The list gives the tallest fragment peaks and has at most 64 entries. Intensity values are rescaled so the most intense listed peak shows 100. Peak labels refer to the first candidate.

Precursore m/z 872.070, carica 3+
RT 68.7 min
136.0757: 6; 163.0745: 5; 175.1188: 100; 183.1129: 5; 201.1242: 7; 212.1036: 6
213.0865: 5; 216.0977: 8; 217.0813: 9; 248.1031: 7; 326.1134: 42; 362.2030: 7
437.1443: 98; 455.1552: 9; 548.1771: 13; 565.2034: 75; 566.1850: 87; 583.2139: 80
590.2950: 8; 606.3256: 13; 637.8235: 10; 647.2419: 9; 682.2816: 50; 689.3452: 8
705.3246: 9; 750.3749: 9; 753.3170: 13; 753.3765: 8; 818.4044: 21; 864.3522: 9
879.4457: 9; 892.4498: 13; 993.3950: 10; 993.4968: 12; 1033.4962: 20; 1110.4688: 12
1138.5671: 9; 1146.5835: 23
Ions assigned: 175.1188 is y1 +R, 326.1134 is y2 +C[Trioxidation], 455.1552 is y3 +E, 583.2139 is y4 +Q, 682.2816 is y5 +V, 753.3170 is y6 +A, 1110.4688 is y9 +VEE, 590.2950 is b5, 705.3246 is b6 +D, 818.4044 is b7 +L, 1033.4962 is b9 +SQ, 1146.5835 is b10 +L, 637.8235 is b11^2 +Q, 437.1443 is y3-H2O, 565.2034 is y4-H2O, 566.1850 is y4-NH3, 864.3522 is y7-H2O, 993.3950 is y8-H2O, 183.1129 is int(LS-H2O), 201.1242 is int(LS), 216.0977 is int(SQ)
Assignment: KKM[Oxidation]DADLSQLQTEVEEAVQEC[Trioxidation]R (prob. 0.90)
Theoretical neutral mass: 2613.1898 Da
Intensity explained: 83%
Bonds covered: 13 of 21
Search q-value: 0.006
Protein match: Myosin-7 (Myh7, Q91Z83)

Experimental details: Sampled organism(s): Mus musculus. Sample details: material: soleus muscle fiber sarcoplasm, laser-microdissected; extract: tryptic digest. The proteins were cleaved with trypsin. Measurements were performed with Q Exactive as the instrument.